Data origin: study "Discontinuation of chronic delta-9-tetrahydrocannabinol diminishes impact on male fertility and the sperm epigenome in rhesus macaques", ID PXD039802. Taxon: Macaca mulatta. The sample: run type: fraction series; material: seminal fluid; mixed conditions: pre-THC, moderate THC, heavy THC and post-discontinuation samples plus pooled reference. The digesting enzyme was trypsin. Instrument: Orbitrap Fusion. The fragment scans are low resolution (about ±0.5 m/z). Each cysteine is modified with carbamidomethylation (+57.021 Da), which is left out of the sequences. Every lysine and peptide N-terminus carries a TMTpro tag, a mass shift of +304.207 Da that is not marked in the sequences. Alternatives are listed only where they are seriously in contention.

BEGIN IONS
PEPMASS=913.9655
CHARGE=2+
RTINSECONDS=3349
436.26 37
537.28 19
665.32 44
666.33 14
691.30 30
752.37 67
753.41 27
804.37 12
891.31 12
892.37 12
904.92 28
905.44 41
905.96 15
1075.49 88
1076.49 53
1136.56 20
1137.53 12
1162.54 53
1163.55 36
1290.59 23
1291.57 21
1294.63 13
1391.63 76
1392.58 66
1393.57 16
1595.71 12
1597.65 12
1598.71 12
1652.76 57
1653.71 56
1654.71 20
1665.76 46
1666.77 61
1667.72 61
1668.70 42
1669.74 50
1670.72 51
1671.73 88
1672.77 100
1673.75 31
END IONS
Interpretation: MTQSPSSLSASVGDR (99%)
PTMs: only the fixed ones
Chemical formula: C68[13C]7H128N20[15N]2O28S
Precursor mass error: -0.0 ppm
Bond coverage: 9 of 14
Specificity: one end was not made by the enzyme
Stretches of unproven order: P5-S6, S9-A10, S11-D14
Labelled peaks:
- y7, 691.30
- y8, 804.37
- y9, 891.31
- y11, 1075.49
- y12, 1162.54
- y13, 1290.59
- y14, 1391.63
- b1, 436.26
- b2, 537.28
- b3, 665.32
- b4, 752.37
- b8, 1136.56
- b10, 1294.63
- b14, 1652.76
- p-18^2, 904.92
- b3 M+1, 666.33
- b4 M+1, 753.41
- y11 M+1, 1076.49
- b8 M+1, 1137.53
- y12 M+1, 1163.55
- y13 M+1, 1291.57
- y14 M+1, 1392.58
- b14 M+1, 1653.71